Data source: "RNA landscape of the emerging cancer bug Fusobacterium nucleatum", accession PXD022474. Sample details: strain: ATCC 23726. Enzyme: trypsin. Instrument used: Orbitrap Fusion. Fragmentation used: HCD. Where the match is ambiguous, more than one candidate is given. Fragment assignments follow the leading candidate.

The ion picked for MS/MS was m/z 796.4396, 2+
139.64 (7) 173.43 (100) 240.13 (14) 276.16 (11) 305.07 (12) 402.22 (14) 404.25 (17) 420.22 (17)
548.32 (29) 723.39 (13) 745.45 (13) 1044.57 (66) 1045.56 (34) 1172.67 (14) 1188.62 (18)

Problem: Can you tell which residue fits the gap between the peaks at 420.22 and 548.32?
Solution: That is a gap of 128.10, so it matches lysine (K) (residue mass 128.09).

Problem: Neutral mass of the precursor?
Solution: Take the m/z, subtract 1.00728, multiply what remains by 2, and you get 1590.865 Da.

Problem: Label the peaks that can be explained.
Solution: y2 at 276.16; y3 at 404.25; y6 at 745.45; y9 at 1044.57; y10 at 1172.67; b3 at 420.22; b4 at 548.32; b10 at 1188.62; b12²⁺ at 723.39; b3-H2O at 402.22

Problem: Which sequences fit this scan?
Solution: KYQKPSDEVLKEK (0.99)